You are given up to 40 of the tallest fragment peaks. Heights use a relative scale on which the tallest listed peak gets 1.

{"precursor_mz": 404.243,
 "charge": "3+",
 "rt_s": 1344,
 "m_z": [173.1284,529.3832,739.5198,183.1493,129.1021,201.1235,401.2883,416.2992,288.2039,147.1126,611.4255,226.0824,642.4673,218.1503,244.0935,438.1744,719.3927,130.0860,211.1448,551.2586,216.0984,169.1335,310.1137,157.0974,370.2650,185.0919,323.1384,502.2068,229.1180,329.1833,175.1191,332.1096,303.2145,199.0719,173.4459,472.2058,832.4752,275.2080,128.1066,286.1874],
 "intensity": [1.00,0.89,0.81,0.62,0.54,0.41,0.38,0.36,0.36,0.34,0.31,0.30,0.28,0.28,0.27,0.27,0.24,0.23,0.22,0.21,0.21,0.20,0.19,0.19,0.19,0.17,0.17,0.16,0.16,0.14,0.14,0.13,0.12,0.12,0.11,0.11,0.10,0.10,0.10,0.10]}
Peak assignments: 147.1126 y1 +K; 303.2145 y2 +R; 416.2992 y3 +I; 529.3832 y4 +I; 642.4673 y5 +I; 739.5198 y6 +P; 370.2650 y6^2; 229.1180 b2 +VE; 472.2058 b4 +NE; 129.1021 y1-H2O; 130.0860 y1-NH3; 286.1874 y2-NH3; 201.1235 a2
ID: VENEPIIIRK - very high, 99%
Modifications: none
Calculated monoisotopic mass: 1209.7081 Da
Backbone bonds with an ion: 7 of 9
Source protein: phosphoenolpyruvate--glycerone phosphotransferase (dhaK, D5RCT7)
Location: 30-39
Protein's organism: Fusobacterium nucleatum

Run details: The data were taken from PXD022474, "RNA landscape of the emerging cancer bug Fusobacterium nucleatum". Species of origin: Fusobacterium nucleatum subsp. nucleatum ATCC 23726. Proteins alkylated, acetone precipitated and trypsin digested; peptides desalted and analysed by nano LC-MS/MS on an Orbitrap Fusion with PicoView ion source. Conditions of this sample: strain: ATCC 23726. Enzymatic digestion was performed using trypsin. Fragment spectra were generated by HCD and measured on Orbitrap Fusion.